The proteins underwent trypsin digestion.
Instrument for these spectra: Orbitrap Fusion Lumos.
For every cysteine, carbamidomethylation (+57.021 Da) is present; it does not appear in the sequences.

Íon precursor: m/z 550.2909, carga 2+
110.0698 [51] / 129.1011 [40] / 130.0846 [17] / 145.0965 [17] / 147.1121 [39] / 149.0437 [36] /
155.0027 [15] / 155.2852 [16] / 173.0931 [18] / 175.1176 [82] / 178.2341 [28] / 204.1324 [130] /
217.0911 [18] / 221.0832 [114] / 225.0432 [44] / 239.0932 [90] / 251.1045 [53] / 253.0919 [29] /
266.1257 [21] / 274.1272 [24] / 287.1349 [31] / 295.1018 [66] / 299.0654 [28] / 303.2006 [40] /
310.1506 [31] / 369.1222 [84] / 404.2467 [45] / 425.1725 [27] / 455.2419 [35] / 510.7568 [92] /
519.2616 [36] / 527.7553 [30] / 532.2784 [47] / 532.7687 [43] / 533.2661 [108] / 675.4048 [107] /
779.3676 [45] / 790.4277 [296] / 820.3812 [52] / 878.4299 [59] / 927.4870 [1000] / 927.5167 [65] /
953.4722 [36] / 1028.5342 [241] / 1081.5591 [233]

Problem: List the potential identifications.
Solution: ATHDGTITVGK
P(correct): 99%
Could also be: none found

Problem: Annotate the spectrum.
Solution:
- 927.49: y9
- 790.43: y8
- 1028.53: y10
- 204.13: y2
- 675.40: y7
- 878.43: b9-18
- 110.07: immonium H
- 404.25: y4
- 779.37: b8-18
- 129.10: y1-18
- 303.20: y3
- 147.11: y1
- 953.47: b10
- 455.24: y9-18(2+)
- 310.15: b3
- 253.09: internal HD
- 425.17: b4
- 173.09: b2
- 130.08: y1-17
- 145.10: a2

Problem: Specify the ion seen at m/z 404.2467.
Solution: m/z: 404.2467 | Ion: y4 | Description: the last 4 residues (TVGK), charge 1+

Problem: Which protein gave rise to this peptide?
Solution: LD46156p (CG10527, Q8MR08), residues 270 to 280 (other genes whose proteins hold it: 1).